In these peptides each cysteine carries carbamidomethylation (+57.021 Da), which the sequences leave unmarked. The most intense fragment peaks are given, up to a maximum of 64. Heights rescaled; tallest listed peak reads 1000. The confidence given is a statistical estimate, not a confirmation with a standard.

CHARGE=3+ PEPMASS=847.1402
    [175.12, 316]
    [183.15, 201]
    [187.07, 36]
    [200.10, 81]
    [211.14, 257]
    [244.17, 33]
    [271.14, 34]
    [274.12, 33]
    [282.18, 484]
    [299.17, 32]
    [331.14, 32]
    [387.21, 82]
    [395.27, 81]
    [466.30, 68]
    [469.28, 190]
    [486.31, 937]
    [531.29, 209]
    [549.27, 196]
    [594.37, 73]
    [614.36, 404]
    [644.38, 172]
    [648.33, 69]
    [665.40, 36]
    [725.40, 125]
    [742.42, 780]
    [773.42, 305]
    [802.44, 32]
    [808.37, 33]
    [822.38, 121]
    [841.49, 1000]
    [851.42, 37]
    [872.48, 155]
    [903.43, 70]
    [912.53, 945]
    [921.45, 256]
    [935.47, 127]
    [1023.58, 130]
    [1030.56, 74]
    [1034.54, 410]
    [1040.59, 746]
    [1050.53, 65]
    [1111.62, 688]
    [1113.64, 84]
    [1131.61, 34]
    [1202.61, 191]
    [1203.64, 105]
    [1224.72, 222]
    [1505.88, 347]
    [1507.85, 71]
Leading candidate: VAGSYAVCLIPALLAQAVQQPLTR (almost certain, 99%)
Modified residues: only the fixed ones | Monoisotopic mass: 2538.3992 Da | Mass error: -0.2 ppm | Intensity explained: 83% | Cleavages seen: 15 of 23 | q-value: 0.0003 | Observed mass: 2538.399 Da | Order taken from the database: V1-A6, P11-A12, P21-T23
Labelled peaks: {"y1": 175.12, "y4": 486.31, "y5": 614.36, "y6": 742.42, "y7": 841.49, "y8": 912.53, "y9": 1040.59, "y10": 1111.62, "y11": 1224.72, "y14": 1505.88, "b6": 549.27, "b7": 648.33, "b8": 808.37, "b9": 921.45, "b10": 1034.54, "b12": 1202.61, "y4-NH3": 469.28, "y5-NH3 2+": 299.17, "y6-NH3": 725.40, "b9-H2O": 903.43, "internal IP-CO": 183.15, "internal AQ": 200.10, "internal IP": 211.14, "internal AQA": 271.14, "internal CL": 274.12, "internal IPA": 282.18, "internal AVC": 331.14, "internal CLI": 387.21, "internal LIPA": 395.27, "internal PALLA": 466.30}

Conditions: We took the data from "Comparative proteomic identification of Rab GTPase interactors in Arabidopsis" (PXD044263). Organism(s): Arabidopsis thaliana. Sample conditions: strain: Col-0; material: roots; treatment: naphthyl acetic acid; dose: 5 µM; time: 3 days after treatment (17 days growth); medium: 0.3x Murashige and Skoog, 1% sucrose, liquid; extract: anti-GFP co-immunoprecipitation of crosslinked microsomes. The protease here was trypsin. The data come from Q Exactive.